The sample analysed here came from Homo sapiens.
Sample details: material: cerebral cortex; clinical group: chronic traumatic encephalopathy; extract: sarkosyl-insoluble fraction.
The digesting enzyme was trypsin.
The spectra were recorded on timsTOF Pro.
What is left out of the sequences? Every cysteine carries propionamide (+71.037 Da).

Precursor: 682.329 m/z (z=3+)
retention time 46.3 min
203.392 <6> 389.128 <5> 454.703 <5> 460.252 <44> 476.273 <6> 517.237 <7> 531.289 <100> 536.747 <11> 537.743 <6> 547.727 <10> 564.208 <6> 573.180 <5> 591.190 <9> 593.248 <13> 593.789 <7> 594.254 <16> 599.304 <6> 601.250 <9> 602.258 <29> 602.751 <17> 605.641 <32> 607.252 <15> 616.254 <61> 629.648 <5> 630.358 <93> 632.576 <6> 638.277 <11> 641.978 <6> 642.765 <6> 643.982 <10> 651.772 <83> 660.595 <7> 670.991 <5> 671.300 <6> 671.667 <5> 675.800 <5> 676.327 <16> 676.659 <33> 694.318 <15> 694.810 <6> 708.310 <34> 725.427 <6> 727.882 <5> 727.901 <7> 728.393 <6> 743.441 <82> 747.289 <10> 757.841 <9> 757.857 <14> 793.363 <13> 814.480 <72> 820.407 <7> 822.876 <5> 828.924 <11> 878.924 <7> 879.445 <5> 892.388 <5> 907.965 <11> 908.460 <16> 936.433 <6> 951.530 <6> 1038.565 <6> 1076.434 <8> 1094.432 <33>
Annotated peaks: [(460.252, "y4"), (531.289, "y5 +A"), (630.358, "y6 +V"), (743.441, "y7 +L"), (814.480, "y8 +A"), (951.530, "y9 +H"), (476.273, "y9++"), (1038.565, "y10 +S"), (727.901, "y13++ +RPY"), (828.924, "y15++ +SD"), (879.445, "y16++ +T"), (907.965, "y17++ +G"), (605.641, "y17+++"), (643.982, "y18+++ +D"), (389.128, "b4"), (591.190, "b6 +SD"), (747.289, "b7 +R"), (1094.432, "b10 +PYS"), (547.727, "b10++"), (616.254, "b11++ +H"), (651.772, "b12++ +A"), (708.310, "b13++ +L"), (757.841, "b14++ +V"), (793.363, "b15++ +A"), (725.427, "y7-H2O"), (820.407, "y15-NH3++"), (573.180, "b6-H2O"), (1076.434, "b10-H2O"), (607.252, "b11-H2O++"), (642.765, "b12-H2O++"), (676.327, "precursor-H2O+++"), (676.659, "precursor-NH3+++"), (908.460, "y17++ iso1")]
Best candidate: DDGTSDRPYSHALVAGIDR, probability 0.99
Theoretical neutral mass: 2043.9610 Da
Share of listed intensity explained: 77%
From protein: Large ribosomal subunit protein eL27 (RPL27, P61353)
Protein's organism: Homo sapiens
Residues the ladder does not order: S5-D6, P8-Y9, G16-R19